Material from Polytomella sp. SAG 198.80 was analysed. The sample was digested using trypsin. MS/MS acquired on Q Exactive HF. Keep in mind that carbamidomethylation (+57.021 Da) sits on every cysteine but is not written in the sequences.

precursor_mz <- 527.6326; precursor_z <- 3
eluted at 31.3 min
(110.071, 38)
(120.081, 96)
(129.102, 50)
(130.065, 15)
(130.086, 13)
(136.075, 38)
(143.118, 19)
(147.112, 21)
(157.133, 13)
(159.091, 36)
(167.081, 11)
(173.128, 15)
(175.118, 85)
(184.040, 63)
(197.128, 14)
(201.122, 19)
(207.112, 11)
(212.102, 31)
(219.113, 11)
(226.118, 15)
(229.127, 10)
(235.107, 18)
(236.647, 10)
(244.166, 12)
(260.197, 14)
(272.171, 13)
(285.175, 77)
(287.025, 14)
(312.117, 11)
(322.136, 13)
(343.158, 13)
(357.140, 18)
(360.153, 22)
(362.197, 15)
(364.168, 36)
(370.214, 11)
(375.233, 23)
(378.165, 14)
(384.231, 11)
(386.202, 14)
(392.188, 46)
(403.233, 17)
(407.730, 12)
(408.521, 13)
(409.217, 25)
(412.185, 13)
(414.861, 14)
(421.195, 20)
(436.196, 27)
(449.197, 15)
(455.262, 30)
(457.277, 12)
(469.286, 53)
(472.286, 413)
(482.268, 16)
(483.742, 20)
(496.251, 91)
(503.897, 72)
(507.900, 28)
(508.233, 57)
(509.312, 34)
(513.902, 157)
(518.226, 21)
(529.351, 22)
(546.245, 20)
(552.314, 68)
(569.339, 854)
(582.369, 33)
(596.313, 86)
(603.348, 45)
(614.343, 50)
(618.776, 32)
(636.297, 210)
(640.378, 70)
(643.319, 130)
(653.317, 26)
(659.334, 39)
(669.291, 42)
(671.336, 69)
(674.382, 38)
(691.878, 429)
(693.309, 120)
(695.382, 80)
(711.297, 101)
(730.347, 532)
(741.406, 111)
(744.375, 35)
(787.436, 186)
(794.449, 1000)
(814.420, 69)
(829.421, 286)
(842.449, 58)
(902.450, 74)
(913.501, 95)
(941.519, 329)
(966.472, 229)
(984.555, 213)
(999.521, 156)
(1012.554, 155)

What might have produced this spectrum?
#1 VVNRLPDFAPPSIR, 99%

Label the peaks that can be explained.
m/z 120.08: Imm-F
m/z 173.13: int(SI-CO)
m/z 175.12: y1
m/z 201.12: int(SI)
m/z 219.11: int(FA)
m/z 236.65: y4++
m/z 285.18: y5++
m/z 360.15: int(PDF)
m/z 375.23: y3
m/z 384.23: int(NRL)
m/z 455.26: y4-NH3
m/z 469.29: b4
m/z 472.29: y4
m/z 482.27: int(RLPD)
m/z 552.31: y5-NH3
m/z 569.34: y5
m/z 582.37: b5
m/z 640.38: y6
m/z 691.88: y12++
m/z 695.38: b13-NH3++
m/z 741.41: y13++
m/z 787.44: y7
m/z 794.45: b7
m/z 941.52: b8
m/z 984.56: a9
m/z 999.52: y9
m/z 1012.55: b9

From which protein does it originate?
W2 domain-containing protein (PPAR00522_LOCUS14831, A0A7S0V4U6, Polytomella parva), residues 248 to 261 (not unique: other genes encoding it, 1).

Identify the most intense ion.
m/z 794.449: b7, the first 7 residues (VVNRLPD), charge 1+.

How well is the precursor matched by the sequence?
We calculate m/z 527.6351, so the error is -4.7 ppm.

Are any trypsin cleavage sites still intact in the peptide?
The missed-cleavage count is 1, with no cut after R4.